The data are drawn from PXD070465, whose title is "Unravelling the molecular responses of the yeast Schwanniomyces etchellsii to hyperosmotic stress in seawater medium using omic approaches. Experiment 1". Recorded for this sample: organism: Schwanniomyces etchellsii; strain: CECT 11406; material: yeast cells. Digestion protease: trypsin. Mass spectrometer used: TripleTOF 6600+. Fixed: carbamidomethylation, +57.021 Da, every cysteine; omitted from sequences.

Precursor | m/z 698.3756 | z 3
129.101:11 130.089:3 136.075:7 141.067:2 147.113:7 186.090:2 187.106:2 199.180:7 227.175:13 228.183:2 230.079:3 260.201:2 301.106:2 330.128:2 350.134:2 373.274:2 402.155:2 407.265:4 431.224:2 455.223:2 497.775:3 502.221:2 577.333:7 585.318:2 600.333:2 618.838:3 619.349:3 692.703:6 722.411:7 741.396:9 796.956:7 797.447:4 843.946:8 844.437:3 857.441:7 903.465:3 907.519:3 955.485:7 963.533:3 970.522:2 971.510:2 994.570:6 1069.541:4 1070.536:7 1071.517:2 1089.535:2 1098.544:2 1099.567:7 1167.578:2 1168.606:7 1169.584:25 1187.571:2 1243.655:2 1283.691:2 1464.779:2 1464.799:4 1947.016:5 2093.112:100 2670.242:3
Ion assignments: [(147.11, "y1 +K"), (260.20, "y2 +I"), (407.27, "y3 +F"), (722.41, "y6 +ISD"), (907.52, "y8 +GK"), (994.57, "y9 +S"), (497.78, "y9^2+"), (618.84, "y11^2+ +LE"), (1464.80, "y13 +ID"), (796.96, "y14^2+ +K"), (186.09, "b2 +AN"), (402.16, "b4 +DT"), (857.44, "b8"), (970.52, "b9 +L"), (1099.57, "b10 +E"), (843.95, "b16^2+"), (1947.02, "b18 +FI"), (1168.61, "b11-18"), (1169.58, "b11-17"), (692.70, "prec-17^3+"), (2093.11, "prec"), (350.13, "internal SDF")]
Best candidate: ANDTVKIDLESGKISDFIK - secure
Modified residues: none | Formula: C92H153N23O32 | Mass error: -0.1 ppm | Share of listed intensity explained: 61% | Backbone bonds with an ion: 12 of 18 | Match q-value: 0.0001 | Measured neutral mass: 2092.105 Da